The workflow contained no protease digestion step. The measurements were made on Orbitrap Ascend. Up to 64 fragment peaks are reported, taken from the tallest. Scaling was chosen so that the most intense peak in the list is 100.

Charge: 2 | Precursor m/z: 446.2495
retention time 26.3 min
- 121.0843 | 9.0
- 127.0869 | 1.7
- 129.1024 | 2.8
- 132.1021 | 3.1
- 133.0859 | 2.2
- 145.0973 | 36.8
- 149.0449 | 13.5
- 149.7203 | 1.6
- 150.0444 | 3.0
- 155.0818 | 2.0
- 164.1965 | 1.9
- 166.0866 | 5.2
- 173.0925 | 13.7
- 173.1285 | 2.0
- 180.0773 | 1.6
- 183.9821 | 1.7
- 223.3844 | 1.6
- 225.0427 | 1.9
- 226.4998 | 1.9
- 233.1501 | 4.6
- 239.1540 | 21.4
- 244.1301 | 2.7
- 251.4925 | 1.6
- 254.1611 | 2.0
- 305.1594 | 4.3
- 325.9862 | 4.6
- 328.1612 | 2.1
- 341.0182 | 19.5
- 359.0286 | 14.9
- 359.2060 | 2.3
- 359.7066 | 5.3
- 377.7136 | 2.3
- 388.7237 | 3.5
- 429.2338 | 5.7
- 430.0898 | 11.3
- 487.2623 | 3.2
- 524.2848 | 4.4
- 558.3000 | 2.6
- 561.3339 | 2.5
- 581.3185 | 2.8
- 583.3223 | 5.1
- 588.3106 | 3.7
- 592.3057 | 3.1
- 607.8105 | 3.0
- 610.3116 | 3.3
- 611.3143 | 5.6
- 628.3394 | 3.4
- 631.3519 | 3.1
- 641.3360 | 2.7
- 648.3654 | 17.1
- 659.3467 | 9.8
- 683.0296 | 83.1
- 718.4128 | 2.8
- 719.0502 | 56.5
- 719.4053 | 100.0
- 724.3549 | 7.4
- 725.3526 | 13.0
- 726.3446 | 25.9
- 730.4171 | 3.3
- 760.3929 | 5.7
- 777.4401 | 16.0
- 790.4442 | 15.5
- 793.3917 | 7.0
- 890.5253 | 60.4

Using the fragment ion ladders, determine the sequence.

The precursor appears at m/z 446.2495 with charge 2+; its neutral mass is 890.484 Da.

In the y series, reading runs from the C-terminus and begins at water plus a proton (19.018):
y1 132.1021: +113.0843 = L/I
y2 233.1501: +101.0480 = T
y(n) 561.3339: +328.1838 = a stretch of undetermined residues
y(n) 648.3654: +87.0315 = S
y(n) 719.4053: +71.0399 = A
y(n) 790.4442: +71.0389 = A
How far from the last y ion to MH+? 101.05 = T

b series, N-terminal end first, starting from the mass of a proton (1.007):
b2 173.0925: +172.0852 = a mass that would fit A + T
b3 244.1301: +71.0376 = A
b5 487.2623: +243.1322 = a mass that would fit D + K, or R + S
b6 558.3000: +71.0377 = A
b7 659.3467: +101.0467 = T
b8 760.3929: +101.0462 = T
End of the b ladder to MH+ - H2O: 113.09 = L/I

The complement of y 561.3339 lies 156.10 from b 487.2623: R

Answer: the peptide is TAASRATTL, with calculated mass 890.482 Da. The mass differences alone cannot distinguish L from I.

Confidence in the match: confident, 99%
What each peak is:
y1 132.1021
a2 145.0973
b2-H2O 155.0818
b2 173.0925
y2 233.1501
b3 244.1301
b5 487.2623
b6 558.3000
y5 561.3339
a7 631.3519
b7-H2O 641.3360
y6 648.3654
b7 659.3467
y7 719.4053
b8 760.3929
y8 790.4442